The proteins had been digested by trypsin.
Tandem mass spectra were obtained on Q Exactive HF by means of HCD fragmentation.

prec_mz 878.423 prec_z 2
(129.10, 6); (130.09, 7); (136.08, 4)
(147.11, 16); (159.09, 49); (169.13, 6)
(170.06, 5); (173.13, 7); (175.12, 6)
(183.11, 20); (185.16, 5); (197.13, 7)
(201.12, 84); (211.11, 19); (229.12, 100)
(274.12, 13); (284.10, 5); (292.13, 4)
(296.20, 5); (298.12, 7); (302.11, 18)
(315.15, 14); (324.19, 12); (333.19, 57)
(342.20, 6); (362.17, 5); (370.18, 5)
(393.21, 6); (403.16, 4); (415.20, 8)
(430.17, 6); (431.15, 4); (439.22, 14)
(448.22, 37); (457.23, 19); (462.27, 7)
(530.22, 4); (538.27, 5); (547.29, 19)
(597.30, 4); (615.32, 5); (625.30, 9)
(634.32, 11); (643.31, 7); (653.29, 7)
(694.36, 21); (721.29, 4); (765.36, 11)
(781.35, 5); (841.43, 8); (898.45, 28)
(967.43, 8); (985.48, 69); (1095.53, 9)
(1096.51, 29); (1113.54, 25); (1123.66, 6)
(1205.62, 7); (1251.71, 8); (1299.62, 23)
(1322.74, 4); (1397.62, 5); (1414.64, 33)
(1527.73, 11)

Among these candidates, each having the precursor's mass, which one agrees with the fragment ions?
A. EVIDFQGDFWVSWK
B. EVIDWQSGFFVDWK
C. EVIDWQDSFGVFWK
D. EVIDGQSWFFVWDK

B, namely EVIDWQSGFFVDWK.

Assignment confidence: 99%
Identified fragments: b2 = 229.12 | a2 = 201.12 | y8 = 985.48 | y2 = 333.19 | immonium W = 159.09 | y3 = 448.22 | y11 = 1414.64 | y9-NH3 = 1096.51 | y7 = 898.45 | y9 = 1113.54 | y10 = 1299.62 | y5 = 694.36 | y4 = 547.29 | b4 = 457.23 | b2-H2O = 211.11 | int(DW) = 302.11 | y1 = 147.11 | b4-H2O = 439.22 | int(WQ) = 315.15 | int(DW-CO) = 274.12 | b3-H2O = 324.19 | y12 = 1527.73 | y9-H2O = 1095.53 | b5-H2O = 625.30 | int(IDW) = 415.20 | y6 = 841.43 | b5 = 643.31 | y1-NH3 = 130.09 | b3 = 342.20 | y1-H2O = 129.10 | int(DWQ) = 430.17 | a5 = 615.32 | y11-NH3 = 1397.62 | int(FVD) = 362.17 | int(SGF) = 292.13